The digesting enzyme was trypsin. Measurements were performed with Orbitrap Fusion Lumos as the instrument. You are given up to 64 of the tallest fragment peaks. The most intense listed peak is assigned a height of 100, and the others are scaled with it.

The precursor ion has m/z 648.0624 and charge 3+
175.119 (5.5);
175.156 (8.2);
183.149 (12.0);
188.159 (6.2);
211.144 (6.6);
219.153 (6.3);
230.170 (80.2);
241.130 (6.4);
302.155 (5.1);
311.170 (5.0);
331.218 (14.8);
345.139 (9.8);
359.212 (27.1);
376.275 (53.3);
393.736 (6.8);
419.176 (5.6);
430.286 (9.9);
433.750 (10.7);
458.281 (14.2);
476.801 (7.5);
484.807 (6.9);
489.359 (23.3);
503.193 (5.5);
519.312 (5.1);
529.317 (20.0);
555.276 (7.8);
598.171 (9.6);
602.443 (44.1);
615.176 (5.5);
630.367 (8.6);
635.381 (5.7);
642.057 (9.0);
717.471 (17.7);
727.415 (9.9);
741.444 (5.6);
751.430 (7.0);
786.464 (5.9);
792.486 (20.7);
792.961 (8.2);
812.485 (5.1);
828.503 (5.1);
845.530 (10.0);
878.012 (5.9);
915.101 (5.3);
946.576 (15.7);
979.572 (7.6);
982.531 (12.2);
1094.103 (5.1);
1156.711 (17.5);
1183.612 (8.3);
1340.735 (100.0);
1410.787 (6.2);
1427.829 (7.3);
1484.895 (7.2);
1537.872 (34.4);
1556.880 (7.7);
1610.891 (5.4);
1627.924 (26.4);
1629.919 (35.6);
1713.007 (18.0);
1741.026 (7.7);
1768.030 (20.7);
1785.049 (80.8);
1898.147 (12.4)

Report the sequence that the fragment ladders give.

The precursor sits at m/z 648.0624 with charge 3+, so the neutral mass is 1941.165 Da.

Beginning at water plus a proton (19.018), read the y ions from the C-terminus:
y1 376.275: +357.257 = K(+229.16)
y2 489.359: +113.084 = L/I
y3 602.443: +113.084 = L/I
y4 717.471: +115.028 = D
y5 845.530: +128.059 = Q
y6 946.576: +101.046 = T
y8 1156.711: +210.135 = maybe L/I + P; order not shown
y? 1484.895: +328.184 = a stretch that the mass alone does not identify
The last y ion falls 457.28 short of MH+, which corresponds to maybe D + L/I, or E + V, after taking off the terminal +229.16; order not shown

Reading from the N-terminal end, the b series starts at a proton (1.007):
b1 359.212: +358.205 = E with the terminal +229.16
b2 458.281: +99.069 = V
b3 529.317: +71.036 = A
b4 630.367: +101.050 = T
b5 786.464: +156.097 = R
b? 1340.735: +554.271 = a stretch that the mass alone does not identify
Gap from the last b ion to MH+ - H2O: 583.43 = a stretch that the mass alone does not identify

Result: (tmt)-EVATR[210.135]TQDLLK(tmt), incomplete where a mass is shown. L stands for leucine or isoleucine, which have the same mass.

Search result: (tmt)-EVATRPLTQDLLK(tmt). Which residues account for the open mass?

210.135 Da is PL, whose residues add up to 210.137.
Calculated mass 1941.166 Da; observed 1941.165 Da.

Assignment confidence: secure
Peak annotations:
183.149,PL-CO internal
211.144,PL internal
230.170,whole tag
331.218,a1
345.139,TQD internal
359.212,b1
376.275,y1
393.736,b5^2
430.286,a2
433.750,b6-NH3^2
458.281,b2
489.359,y2
529.317,b3
555.276,PLTQD internal
602.443,y3
630.367,b4
642.057,precursor-H2O^3
717.471,y4
727.415,b11^2
786.464,b5
792.486,y12^2
828.503,y5-NH3
845.530,y5
946.576,y6
979.572,b7-NH3
1156.711,y8
1340.735,b10
1484.895,y11